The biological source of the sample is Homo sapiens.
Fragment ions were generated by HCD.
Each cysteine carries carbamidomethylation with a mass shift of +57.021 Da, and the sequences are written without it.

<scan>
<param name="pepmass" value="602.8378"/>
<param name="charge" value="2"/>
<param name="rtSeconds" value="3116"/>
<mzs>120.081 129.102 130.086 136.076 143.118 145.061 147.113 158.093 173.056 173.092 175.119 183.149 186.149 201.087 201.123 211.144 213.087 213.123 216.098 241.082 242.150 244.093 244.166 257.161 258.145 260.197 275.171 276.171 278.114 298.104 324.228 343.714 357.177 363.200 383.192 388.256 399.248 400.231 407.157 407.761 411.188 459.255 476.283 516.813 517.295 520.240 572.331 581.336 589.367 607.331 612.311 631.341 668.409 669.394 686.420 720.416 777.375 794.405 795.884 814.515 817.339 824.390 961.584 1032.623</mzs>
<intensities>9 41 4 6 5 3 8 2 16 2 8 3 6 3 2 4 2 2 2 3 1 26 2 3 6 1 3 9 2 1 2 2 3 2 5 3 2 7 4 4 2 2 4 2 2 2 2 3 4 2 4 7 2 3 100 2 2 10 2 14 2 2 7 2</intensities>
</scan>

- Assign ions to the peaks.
  y1 = 175.12, y3 = 363.20, y4 = 476.28, y5 = 589.37, y6 = 686.42, y6++ = 343.71, y7 = 814.52, y7++ = 407.76, y8 = 961.58, y9 = 1032.62, y9++ = 516.81, b1 = 173.06, b2 = 244.09, y1-NH3 = 158.09, y4-NH3 = 459.26, y6-H2O = 668.41, y6-NH3 = 669.39, y7-NH3++ = 399.25, a1 = 145.06, a2 = 216.10, internal PI-CO = 183.15, internal LS = 201.12, internal PI = 211.14, internal FK = 276.17, internal PIL = 324.23, Imm-F = 120.08

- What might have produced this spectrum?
  (carb)-EAFKPILSTR (99%)